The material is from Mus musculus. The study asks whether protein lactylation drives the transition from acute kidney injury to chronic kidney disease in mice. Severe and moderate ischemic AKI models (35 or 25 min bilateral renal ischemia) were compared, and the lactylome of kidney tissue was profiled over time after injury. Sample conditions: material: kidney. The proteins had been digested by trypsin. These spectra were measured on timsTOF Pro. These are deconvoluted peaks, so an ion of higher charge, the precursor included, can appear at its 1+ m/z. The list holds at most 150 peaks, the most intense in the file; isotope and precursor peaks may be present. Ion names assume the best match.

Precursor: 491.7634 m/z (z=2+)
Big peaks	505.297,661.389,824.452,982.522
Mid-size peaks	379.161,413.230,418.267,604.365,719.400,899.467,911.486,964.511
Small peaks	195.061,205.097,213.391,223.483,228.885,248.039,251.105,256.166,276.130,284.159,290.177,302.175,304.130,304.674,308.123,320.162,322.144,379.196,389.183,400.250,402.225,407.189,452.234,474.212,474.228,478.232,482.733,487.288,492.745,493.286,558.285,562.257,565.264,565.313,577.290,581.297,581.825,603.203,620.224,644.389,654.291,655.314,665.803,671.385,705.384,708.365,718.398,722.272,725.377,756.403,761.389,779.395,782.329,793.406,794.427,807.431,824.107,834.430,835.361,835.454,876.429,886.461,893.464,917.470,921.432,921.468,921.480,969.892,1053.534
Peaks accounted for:
418.267,y3+ +K[+86.0368]GK
505.297,y4+ +S
604.365,y5+ +V
661.389,y6+ +G
824.452,y7+ +Y
911.486,y8+ +S
322.144,b3+ +ASY
379.161,b4+ +G
478.232,b5+ +V
565.264,b6+ +S
779.395,b7+ +K[+86.0368]
487.288,y4-H2O+
807.431,y7-NH3+
893.464,y8-H2O+
304.130,b3-H2O+
761.389,b7-H2O+
982.522,precursor+
251.105,internal-SY
308.123,internal-SYG
320.162,internal-YGV
Rank 1: ASYGVSK[+86.0368]GK
How sure: 0.90
PTMs: hydroxyisobutyrylation on K7 | Chemical formula: C43H71N11O15 | Calculated monoisotopic mass: 981.5131 Da | Error: -0.9 ppm | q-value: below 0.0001 | Organism: Mus musculus | Measured neutral mass: 981.512 Da